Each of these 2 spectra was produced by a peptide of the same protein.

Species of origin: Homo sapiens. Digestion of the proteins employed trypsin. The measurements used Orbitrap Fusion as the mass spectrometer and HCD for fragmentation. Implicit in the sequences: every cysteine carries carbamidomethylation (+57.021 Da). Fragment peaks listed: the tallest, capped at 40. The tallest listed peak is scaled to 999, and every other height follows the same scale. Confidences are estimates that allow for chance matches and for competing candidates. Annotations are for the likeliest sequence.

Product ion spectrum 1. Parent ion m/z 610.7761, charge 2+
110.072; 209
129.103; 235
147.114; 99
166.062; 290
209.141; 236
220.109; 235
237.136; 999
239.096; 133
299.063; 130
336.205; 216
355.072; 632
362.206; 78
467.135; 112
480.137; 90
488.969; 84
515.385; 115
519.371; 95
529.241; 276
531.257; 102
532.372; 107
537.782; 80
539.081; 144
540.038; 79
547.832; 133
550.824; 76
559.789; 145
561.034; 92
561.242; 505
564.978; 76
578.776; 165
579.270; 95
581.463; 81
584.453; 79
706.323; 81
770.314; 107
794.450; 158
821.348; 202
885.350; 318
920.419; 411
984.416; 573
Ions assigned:
ion	m/z
y1 +K	147.114
y3 +SQ	362.206
y6 +CM(+15.99)T	770.314
y7 +D	885.350
y8 +V	984.416
y9++ +H	561.242
b2 +VH	237.136
b3 +V	336.205
y1-H2O	129.103
y6-CH4SO	706.323
y7-CH4SO	821.348
y8-CH4SO	920.419
y9-CH4SO++	529.241
a2	209.141
precursor-CH4SO++	578.776
immonium H	110.072
Call: VHVDCM(+15.99)TSQK - high, 99%

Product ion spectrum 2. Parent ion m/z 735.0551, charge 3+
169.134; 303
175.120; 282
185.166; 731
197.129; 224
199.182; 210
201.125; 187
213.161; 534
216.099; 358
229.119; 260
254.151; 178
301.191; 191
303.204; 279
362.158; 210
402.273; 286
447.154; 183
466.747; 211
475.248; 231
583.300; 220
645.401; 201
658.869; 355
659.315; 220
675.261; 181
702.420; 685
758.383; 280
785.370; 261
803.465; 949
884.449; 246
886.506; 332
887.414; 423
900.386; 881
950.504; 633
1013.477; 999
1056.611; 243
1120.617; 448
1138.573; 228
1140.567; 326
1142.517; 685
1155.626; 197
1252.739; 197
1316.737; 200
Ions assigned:
ion	m/z
y3 +GVK	303.204
y4 +V	402.273
y7 +SGV	645.401
y8 +G	702.420
y9 +T	803.465
y10 +M(+15.99)	950.504
y12 +GL	1120.617
y14 +PV	1316.737
y14++	658.869
b2 +VI	213.161
b6	659.315
b7 +V	758.383
b8 +E	887.414
b11 +PVG	1140.567
y10-CH4SO	886.506
y10-H2O++	466.747
y12-CH4SO	1056.611
y14-CH4SO	1252.739
a2	185.166
internal PV-CO	169.134
internal PV	197.129
internal EV-CO	201.125
internal EV	229.119
internal PVG	254.151
internal MGEE	447.154
Call: VIMGEEVEPVGLM(+15.99)TGSGVVGVK - high, 99%
Probably mixed in: TGGLEIDSDFGGFR, charge 2, m/z 735.85; its peaks: y1 175.120, b3 216.099, y5 583.300, y8 900.386, y9 1013.477, y10 1142.517

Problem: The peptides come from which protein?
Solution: Multifunctional protein CAD (CAD, P27708).